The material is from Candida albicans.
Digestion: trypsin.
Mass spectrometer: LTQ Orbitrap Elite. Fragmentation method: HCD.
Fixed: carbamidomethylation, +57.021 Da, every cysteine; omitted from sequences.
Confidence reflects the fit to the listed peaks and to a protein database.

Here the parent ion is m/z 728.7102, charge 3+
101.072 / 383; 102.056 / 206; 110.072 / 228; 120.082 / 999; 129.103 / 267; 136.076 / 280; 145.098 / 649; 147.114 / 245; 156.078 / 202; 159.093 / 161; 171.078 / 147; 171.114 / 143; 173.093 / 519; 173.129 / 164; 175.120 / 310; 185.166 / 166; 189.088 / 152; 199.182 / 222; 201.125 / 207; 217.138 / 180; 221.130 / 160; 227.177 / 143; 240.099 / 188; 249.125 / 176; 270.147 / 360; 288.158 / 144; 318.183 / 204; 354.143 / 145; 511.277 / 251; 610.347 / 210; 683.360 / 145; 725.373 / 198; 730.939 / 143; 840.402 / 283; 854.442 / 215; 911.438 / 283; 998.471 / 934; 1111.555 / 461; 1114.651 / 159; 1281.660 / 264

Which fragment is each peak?
175.120,y1 +R
511.277,y4 +AQH
610.347,y5 +V
725.373,y6 +D
840.402,y7 +D
911.438,y8 +A
998.471,y9 +S
1111.555,y10 +I
1281.660,y12 +GL
173.093,b2 +TA
145.098,a2
171.114,internal-LG
173.129,internal-IS-CO
199.182,internal-LI-CO
201.125,internal-IS
227.177,internal-LI
318.183,internal-FLG
101.072,immonium Q
102.056,immonium E
110.072,immonium H
120.082,immonium F

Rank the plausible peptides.
TAEQNVFLGLISADDVAQHR, secure, 99%

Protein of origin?
Zinc finger-containing protein (ZPR1, Q5A934), residues 236 to 255.